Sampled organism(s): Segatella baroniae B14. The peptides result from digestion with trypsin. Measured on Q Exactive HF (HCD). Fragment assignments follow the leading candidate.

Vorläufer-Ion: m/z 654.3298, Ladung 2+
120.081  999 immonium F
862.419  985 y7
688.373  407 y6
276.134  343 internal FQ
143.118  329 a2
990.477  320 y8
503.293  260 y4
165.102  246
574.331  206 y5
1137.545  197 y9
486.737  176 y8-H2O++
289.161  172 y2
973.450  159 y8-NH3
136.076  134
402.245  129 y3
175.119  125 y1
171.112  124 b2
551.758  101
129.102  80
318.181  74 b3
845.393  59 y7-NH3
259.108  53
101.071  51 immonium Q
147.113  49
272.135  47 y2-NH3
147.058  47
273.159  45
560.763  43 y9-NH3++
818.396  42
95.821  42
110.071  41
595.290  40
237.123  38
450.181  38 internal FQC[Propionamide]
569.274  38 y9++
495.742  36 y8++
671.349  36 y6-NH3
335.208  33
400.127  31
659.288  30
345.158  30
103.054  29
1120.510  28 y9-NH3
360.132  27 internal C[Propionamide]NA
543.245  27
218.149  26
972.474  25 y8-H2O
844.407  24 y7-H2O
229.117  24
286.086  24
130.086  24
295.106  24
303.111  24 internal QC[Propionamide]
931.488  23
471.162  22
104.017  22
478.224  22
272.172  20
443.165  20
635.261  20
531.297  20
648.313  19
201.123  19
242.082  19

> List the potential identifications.
GIFQC[Propionamide]NATINR (highly likely, 90%)

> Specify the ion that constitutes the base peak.
The ion immonium F gives the peak at m/z 120.081; it corresponds to the immonium ion of phenylalanine.